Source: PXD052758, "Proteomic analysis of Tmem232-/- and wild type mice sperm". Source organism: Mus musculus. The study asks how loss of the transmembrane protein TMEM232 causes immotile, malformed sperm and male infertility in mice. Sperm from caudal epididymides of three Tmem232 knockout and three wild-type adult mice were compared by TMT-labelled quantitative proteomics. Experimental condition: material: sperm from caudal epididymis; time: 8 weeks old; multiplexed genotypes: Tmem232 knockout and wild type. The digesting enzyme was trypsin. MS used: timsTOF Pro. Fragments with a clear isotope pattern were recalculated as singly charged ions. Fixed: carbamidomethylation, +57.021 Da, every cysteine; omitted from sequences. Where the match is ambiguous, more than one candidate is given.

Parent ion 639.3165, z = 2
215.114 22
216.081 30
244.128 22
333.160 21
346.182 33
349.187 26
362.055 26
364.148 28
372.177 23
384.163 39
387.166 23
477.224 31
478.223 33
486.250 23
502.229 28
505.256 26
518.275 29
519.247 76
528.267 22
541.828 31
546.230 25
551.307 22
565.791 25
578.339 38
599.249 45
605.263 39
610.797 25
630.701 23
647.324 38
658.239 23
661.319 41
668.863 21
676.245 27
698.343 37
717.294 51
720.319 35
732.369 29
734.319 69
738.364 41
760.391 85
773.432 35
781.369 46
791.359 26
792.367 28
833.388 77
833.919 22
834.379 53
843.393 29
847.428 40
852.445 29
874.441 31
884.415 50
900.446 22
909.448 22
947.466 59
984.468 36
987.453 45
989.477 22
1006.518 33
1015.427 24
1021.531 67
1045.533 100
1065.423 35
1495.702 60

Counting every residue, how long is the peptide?
A total of 12 residues.

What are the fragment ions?
y10 1045.533 | y8 833.388 | y7 734.319 | y7-17 717.294 | y4 346.182 | y5 477.224 | b9 989.477 | y2-17 215.114

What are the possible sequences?
MTVIVQEMGGGR, secure

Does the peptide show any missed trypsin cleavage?
Missed sites: 0.

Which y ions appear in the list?
y4, y5, y7, y8 and y10.

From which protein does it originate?
Probable cation-transporting ATPase 13A4 (Atp13a4, Q5XF90), residues 609 to 620.

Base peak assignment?
Identity of m/z 1045.533: y10 - the last 10 residues (VIVQEMGGGR), charge 1+.